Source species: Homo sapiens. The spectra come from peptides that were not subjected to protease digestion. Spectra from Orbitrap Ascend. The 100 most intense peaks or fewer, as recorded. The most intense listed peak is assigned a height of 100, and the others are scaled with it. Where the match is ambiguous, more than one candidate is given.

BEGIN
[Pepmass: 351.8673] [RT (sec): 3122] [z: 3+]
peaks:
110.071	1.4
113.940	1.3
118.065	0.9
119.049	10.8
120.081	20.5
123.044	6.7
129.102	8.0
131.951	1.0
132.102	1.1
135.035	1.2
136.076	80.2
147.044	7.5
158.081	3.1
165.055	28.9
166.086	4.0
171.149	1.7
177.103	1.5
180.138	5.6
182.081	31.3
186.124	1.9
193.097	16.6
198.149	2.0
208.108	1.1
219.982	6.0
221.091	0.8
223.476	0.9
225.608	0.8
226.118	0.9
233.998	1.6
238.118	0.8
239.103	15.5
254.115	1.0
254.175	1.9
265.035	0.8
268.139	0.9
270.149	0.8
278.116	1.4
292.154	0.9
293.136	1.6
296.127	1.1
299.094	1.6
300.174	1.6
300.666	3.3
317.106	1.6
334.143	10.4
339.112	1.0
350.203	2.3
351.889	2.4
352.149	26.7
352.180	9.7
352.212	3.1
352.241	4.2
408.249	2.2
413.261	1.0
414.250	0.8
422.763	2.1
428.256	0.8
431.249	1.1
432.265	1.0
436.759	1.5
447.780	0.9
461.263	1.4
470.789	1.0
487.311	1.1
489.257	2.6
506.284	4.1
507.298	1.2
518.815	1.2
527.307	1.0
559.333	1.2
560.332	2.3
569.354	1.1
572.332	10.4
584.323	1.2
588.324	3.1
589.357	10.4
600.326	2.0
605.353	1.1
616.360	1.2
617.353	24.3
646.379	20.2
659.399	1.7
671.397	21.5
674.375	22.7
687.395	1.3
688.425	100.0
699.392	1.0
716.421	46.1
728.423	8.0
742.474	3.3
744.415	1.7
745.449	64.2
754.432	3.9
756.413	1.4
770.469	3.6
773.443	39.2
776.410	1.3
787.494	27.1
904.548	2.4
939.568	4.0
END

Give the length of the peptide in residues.
9 residues in total.

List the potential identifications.
KQRGFVVGY
Reliability: 0.99
Also possible: -

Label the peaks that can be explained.
120.081 b(2)-H2O++
136.076 imm(Y)
182.081 y(1)
221.091 y(2)-H2O
239.103 y(2)
300.174 b(5)-H2O++
300.666 b(5)-NH3++
350.203 b(6)-NH3++
408.249 b(7)++
413.261 b(3)
436.759 b(8)++
489.257 QRGF internal
589.357 a(5)
600.326 b(5)-NH3
617.353 b(5)
688.425 a(6)
699.392 b(6)-NH3
716.421 b(6)

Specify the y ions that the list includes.
y1 and y2.

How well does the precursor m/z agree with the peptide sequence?
m/z (calc) = 351.8662; error = +3.2 ppm.